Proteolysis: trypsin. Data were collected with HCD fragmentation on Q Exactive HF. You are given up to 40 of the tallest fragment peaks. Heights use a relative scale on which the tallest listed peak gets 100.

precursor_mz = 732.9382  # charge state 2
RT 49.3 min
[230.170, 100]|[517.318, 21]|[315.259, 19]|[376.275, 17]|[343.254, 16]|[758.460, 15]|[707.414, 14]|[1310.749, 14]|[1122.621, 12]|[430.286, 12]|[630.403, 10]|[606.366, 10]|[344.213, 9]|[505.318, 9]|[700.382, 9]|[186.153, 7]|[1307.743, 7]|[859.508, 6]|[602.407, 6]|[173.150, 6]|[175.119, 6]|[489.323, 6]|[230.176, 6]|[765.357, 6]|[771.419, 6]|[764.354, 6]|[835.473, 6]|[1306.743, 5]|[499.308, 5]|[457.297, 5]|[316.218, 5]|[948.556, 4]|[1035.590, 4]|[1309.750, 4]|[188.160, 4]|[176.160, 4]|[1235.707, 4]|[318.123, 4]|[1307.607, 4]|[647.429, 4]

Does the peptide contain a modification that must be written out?
Yes. Modification(s): a TMT 6/10/11-plex tag on the N-terminus and a TMT 6/10/11-plex tag on K9.

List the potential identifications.
(+229.16)-ISSLQTTEK(+229.16) (firm)

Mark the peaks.
230.170 -> tag ion, 315.259 -> a1, 343.254 -> b1, 376.275 -> y1, 430.286 -> b2, 489.323 -> a3, 499.308 -> b3-H2O, 505.318 -> y2, 517.318 -> b3, 602.407 -> a4, 606.366 -> y3, 630.403 -> b4, 707.414 -> y4, 758.460 -> b5, 835.473 -> y5, 859.508 -> b6, 948.556 -> y6, 1035.590 -> y7, 1122.621 -> y8